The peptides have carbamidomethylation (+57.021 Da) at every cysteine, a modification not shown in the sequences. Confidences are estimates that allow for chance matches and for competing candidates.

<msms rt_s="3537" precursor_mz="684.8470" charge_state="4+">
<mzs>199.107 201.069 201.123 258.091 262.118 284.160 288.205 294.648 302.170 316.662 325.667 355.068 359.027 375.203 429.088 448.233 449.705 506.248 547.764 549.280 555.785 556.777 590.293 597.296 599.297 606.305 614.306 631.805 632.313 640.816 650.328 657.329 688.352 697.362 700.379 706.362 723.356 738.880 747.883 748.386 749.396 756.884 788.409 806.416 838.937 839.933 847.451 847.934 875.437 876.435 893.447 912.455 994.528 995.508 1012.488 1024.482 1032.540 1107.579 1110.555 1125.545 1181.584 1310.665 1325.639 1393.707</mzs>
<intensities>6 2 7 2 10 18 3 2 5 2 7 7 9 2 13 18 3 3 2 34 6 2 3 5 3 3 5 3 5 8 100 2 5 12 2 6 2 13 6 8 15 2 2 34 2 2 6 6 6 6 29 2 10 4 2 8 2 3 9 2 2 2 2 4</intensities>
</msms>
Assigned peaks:
288.205	y2
448.233	y3
549.280	y4
650.328	y5
325.667	y5²⁺
749.396	y6
375.203	y6²⁺
806.416	y7
893.447	y8
1024.482	y9
1125.545	y10
201.123	b2
302.170	b3
706.362	b13²⁺
632.313	y5-H2O
316.662	y5-H2O²⁺
788.409	y7-H2O
875.437	y8-H2O
284.160	b3-H2O
1393.707	b13-H2O
697.362	b13-H2O²⁺
847.934	b16-H2O²⁺
199.107	TP internal
876.435	y8-H2O 13C
Proposed sequence: LSTPTYGDLNHLVSLTMSGVTTCLR
Assignment confidence: 99%
Modified residues: only the fixed ones | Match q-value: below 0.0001 | Residues whose order the peaks leave open: L1-S2, P4-V13, S14-L15, L24-R25

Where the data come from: The specimen is from Nezara viridula. Sample details: material: salivary glands; sex and stage: mature female; extract: soluble protein extract, trypsin digest. The protease used was trypsin. Source instrument: Q Exactive Plus.